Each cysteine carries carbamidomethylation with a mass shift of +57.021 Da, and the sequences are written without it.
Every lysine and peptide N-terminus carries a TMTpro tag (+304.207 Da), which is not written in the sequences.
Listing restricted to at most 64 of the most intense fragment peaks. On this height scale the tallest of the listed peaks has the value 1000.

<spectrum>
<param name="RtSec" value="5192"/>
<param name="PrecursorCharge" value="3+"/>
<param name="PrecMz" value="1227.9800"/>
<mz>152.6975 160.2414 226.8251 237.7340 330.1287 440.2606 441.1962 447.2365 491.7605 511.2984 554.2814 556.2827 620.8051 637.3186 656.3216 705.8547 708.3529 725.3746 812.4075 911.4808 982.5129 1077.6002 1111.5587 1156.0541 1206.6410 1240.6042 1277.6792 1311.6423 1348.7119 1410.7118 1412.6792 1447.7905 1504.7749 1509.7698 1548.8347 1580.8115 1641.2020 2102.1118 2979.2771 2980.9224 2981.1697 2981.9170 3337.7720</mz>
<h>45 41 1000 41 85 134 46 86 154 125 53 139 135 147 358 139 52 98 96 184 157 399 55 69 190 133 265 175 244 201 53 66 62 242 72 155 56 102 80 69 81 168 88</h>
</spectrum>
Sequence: YEQSVAEEAVVAPVVEETVAAEPIVQEAPAPR
Conf.: 0.99
Modified residues: only the fixed ones
Mass error: +2.0 ppm
Matched intensity: 52%
Bond coverage: 18 of 31
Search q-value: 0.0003
What each peak is: y4 440.2606; y5 511.2984; y10 1077.6002; y11 1206.6410; y12 1277.6792; y13 1348.7119; y14 1447.7905; y15 1548.8347; y20 2102.1118; b3 725.3746; b4 812.4075; b5 911.4808; b6 982.5129; b7 1111.5587; b8 1240.6042; b9 1311.6423; b10 1410.7118; b11 1509.7698; b12 1580.8115; b3-17 708.3529; internal AEE 330.1287; internal PVVEE 554.2814

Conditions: Protein digestion was performed with trypsin. These spectra were measured on Orbitrap Fusion Lumos.